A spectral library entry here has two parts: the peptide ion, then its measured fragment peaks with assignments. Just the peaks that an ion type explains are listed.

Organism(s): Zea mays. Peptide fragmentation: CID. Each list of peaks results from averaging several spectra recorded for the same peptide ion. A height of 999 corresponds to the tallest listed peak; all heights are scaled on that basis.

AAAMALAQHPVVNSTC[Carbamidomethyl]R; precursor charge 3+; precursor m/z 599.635
  214.114  97 b3+
  337.154  81 int. AQH
  345.154  99 b4+
  416.188  72 b5+
  450.238  61 int. LAQH
  466.727  67 y8++
  523.222  65 y4+
  526.247  58 y9-H2O++
  529.271  59 b6+
  535.255  188 y9++
  590.774  96 y10-NH3++
  634.802  330 y11++
  637.263  145 y5+
  691.343  493 y12++
  723.351  87 b15-NH3++
  726.861  933 y13++
  736.330  137 y6+
  792.379  438 y14++
  827.898  462 y15++
  835.396  113 y7+
  863.417  77 y16++
  932.448  999 y8+
  1069.506  178 y9+
Posterior probability: 99%

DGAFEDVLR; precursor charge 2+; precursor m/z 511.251
  216.094  15 a3+
  244.088  67 b3+
  249.119  23 int. FE-CO
  271.171  19 y2-NH3+
  277.113  27 int. FE
  288.197  33 y2+
  344.138  13 int. EDV
  363.159  14 a4+
  380.696  14 y6-H2O++
  387.265  124 y3+
  389.702  38 y6++
  391.155  17 b4+
  392.138  43 int. FED
  485.264  18 y4-NH3+
  491.205  16 int. FEDV
  502.237  16 precursor-H2O++
  502.290  406 y4+
  520.195  12 b5+
  613.321  107 y5-H2O+
  631.331  947 y5+
  635.222  12 b6+
  760.387  37 y6-H2O+
  761.381  34 y6-H2O+ isotope
  778.398  999 y6+
  849.434  170 y7+
  906.454  42 y8+
Posterior probability: 99%

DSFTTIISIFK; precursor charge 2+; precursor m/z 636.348
  249.118  83 int. FT
  294.179  108 y2+
  332.121  342 b3-H2O+
  350.128  164 b3+
  415.243  133 int. TIIS
  433.164  287 b4-H2O+
  434.162  74 b4-H2O+ isotope
  461.272  71 int. ISIF
  494.288  485 y4+
  526.299  87 y9-H2O++
  607.369  709 y5+
  647.290  83 b6-H2O+
  720.452  578 y6+
  803.485  66 y7-H2O+
  821.497  936 y7+
  922.545  999 y8+
  1069.604  85 y9+
Posterior probability: 99%

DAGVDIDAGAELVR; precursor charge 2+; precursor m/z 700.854
  244.090  234 b3+
  315.160  142 a4+
  343.155  186 b4+
  458.181  305 b5+
  516.307  116 y4+
  587.340  120 y5+
  644.364  417 y6+
  715.401  406 y7+
  830.425  999 y8+
  943.508  377 y9+
  1058.536  791 y10+
Posterior probability: 99%